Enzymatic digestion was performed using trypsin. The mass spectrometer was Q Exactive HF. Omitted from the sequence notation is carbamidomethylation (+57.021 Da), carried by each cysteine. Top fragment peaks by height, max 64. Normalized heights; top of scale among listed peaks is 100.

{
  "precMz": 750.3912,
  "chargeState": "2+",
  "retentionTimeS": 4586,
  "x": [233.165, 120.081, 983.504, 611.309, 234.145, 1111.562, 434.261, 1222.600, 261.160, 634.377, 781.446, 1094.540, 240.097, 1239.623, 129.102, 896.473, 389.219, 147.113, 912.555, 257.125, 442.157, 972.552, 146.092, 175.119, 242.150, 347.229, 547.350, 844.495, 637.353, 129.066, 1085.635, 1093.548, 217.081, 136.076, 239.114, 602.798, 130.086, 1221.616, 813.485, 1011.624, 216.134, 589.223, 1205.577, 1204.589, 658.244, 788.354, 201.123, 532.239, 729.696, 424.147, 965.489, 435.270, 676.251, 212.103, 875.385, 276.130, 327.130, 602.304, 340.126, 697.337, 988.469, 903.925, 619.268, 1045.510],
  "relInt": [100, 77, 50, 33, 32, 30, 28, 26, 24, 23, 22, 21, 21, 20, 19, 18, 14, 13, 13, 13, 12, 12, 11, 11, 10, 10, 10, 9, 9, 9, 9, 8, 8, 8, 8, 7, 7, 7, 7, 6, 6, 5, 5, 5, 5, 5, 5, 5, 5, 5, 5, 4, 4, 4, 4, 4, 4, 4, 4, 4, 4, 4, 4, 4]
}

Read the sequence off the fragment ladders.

The precursor is at m/z 750.3912, its charge is 2+, and its neutral mass is 1498.768 Da.

y ions, from the C-terminus, starting at water plus a proton (19.018):
y1 147.113: +128.095 = K
y2 234.145: +87.032 = S
y3 347.229: +113.084 = L/I
y4 434.261: +87.032 = S
y5 547.350: +113.089 = L/I
y6 634.377: +87.027 = S
y7 781.446: +147.069 = F
y8 896.473: +115.027 = D
y9 983.504: +87.031 = S
y10 1111.562: +128.058 = Q
y11 1239.623: +128.061 = Q
Delta (MH+ - last y): 260.15 = a gap, perhaps F + L/I

From a start of one proton (1.007), the b ions read from the N-terminal end:
b2 261.160: +260.153 = a gap, perhaps F + L/I
b3 389.219: +128.059 = Q

Combined: [260.153]QQSDFSLSLSK. These steps give only the mass of each gap. Leu and Ile weigh the same, so both are written L.

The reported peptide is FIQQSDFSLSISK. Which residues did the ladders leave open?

Gap 260.153 -> FI (260.152)
The whole peptide comes to 1498.767 Da, against 1498.768 measured.

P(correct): 99%
Fragment annotation: a2 = 233.17, Imm-F = 120.08, y9 = 983.50, y11-H2O++ = 611.31, y2 = 234.15, y10 = 1111.56, y4 = 434.26, y11-NH3 = 1222.60, b2 = 261.16, y6 = 634.38, y7 = 781.45, y10-NH3 = 1094.54, y11 = 1239.62, y1-H2O = 129.10, y8 = 896.47, b3 = 389.22, y1 = 147.11, int QQ = 257.13, int IQ = 242.15, y3 = 347.23, y5 = 547.35, y10-H2O = 1093.55, y1-NH3 = 130.09, y11-H2O = 1221.62, y2-H2O = 216.13, int SL = 201.12, y9-H2O = 965.49